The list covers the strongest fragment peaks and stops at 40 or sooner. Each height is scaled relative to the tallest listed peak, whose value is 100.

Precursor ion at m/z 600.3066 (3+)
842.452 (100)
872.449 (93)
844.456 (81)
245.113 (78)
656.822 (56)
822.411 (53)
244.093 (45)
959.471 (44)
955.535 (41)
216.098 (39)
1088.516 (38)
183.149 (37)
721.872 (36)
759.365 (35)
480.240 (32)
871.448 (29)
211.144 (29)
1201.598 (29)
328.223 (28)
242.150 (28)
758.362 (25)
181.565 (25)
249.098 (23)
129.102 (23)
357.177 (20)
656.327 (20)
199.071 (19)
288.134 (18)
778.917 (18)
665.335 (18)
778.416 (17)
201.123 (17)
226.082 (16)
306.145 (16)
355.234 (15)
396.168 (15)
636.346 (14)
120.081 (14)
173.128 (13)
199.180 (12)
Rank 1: NELIQIEHGEVRSQF - confident
Calculated mass: 1797.9010 Da
Share of listed intensity explained: 40%
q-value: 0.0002
Source protein: High affinity cAMP-specific and IBMX-insensitive 3',5'-cyclic phosphodiesterase 8B (PDE8B, O95263)
Organism: Homo sapiens
Neutral mass: 1797.898 Da
Assignments: imm(F) at 120.08, a2 at 216.10, b2-H2O at 226.08, b2 at 244.09, int(LIQ) at 355.23, b3 at 357.18, y8(2+) at 480.24, y5 at 636.35, y11-H2O(2+) at 656.33, y11-NH3(2+) at 656.82, y11(2+) at 665.34, y12(2+) at 721.87, y13(2+) at 778.42, y13(2+) isotope at 778.92, y7 at 822.41, y8 at 959.47, y9 at 1088.52, y10 at 1201.60

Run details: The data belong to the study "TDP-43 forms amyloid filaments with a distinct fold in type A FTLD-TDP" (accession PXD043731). The sample was sourced from Homo sapiens. Cleavage enzyme: chymotrypsin. Mass spectrometer Orbitrap Eclipse, fragmentation HCD.